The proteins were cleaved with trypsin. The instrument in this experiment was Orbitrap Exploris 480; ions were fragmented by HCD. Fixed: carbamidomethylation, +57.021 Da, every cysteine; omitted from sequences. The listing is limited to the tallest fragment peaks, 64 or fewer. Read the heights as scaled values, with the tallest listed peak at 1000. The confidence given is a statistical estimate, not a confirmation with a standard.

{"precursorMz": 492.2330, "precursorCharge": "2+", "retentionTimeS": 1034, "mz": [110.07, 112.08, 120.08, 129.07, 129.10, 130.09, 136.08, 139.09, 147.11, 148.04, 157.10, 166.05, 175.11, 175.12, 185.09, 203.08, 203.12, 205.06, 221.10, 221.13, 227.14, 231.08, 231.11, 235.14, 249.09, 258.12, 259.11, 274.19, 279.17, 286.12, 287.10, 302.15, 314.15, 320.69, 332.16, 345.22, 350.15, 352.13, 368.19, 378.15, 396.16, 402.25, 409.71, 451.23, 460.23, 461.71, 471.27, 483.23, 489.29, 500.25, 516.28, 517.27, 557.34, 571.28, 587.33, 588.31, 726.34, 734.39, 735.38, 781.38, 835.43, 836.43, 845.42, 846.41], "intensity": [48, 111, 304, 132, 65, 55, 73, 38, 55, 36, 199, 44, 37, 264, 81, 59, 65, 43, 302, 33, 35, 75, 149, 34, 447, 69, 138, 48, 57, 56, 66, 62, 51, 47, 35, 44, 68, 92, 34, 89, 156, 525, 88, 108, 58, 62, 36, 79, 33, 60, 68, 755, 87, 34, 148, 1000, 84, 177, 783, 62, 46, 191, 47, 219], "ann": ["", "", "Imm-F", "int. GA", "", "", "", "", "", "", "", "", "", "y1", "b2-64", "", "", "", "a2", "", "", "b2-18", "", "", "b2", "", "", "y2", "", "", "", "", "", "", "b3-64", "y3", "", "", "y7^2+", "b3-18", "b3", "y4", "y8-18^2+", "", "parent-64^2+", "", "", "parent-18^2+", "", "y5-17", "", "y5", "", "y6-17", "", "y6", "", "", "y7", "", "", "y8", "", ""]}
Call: M[+15.9949]TFAN[+0.9840]GAVR (confidence 0.99)
Theoretical neutral mass: 982.4542 Da
Precursor mass error: -2.8 ppm
Order taken from the database: none